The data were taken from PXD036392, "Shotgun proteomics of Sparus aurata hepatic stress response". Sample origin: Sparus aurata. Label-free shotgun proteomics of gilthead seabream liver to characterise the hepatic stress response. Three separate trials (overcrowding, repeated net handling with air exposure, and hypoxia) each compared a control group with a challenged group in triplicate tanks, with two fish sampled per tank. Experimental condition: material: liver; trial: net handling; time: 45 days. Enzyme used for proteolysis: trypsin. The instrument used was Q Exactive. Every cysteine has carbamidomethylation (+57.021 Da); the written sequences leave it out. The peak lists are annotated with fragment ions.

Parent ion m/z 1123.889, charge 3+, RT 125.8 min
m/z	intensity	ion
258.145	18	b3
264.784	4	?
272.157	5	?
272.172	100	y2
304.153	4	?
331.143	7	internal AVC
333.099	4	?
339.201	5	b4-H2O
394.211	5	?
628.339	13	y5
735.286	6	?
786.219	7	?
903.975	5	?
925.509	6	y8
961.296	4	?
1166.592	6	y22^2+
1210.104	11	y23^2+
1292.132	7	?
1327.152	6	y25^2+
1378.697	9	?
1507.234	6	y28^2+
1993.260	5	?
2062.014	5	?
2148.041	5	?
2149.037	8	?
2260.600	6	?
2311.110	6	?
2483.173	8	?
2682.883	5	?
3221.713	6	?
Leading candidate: SVAVCVTAYSPLGSGDRPWASPGEPSLLQDPR
Match confidence: probable, 90%
Formula: C147H229N41O48S | Theoretical neutral mass: 3368.6459 Da | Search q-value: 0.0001 | Source protein: alcohol dehydrogenase (NADP(+)) (akr1a1a, A0A671VS04) | Residues: 201-232 | Taxon: Sparus aurata | Precursor neutral mass: 3368.645 Da